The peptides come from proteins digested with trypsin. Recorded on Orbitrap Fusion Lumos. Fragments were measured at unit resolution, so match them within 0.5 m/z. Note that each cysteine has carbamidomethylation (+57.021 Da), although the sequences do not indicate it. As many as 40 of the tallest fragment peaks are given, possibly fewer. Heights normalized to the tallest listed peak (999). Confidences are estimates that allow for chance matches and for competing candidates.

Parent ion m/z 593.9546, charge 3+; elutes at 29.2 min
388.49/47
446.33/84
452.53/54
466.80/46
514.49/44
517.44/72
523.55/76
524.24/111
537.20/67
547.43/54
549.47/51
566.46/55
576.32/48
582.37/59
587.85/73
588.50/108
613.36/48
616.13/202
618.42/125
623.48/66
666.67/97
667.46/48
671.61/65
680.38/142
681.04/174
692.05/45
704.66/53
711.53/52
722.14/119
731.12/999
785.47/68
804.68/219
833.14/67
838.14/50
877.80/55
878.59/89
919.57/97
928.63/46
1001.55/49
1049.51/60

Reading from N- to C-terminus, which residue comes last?
K, that is, lysine.

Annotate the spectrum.
- 547.43: y4
- 618.42: y5 +A
- 566.46: y9++
- 616.13: y10++ +V
- 680.38: y11++ +E
- 731.12: y12++ +T
- 804.68: y13++ +F
- 833.14: y14++ +G
- 1049.51: b9
- 722.14: y12-H2O++

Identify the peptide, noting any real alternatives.
DGFTEVREDIADREK
P(correct): 99%

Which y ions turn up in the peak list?
y4, y5, y9, y10, y11, y12, y13 and y14.

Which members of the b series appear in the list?
b9.

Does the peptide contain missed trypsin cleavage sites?
2, namely after R7 and R13.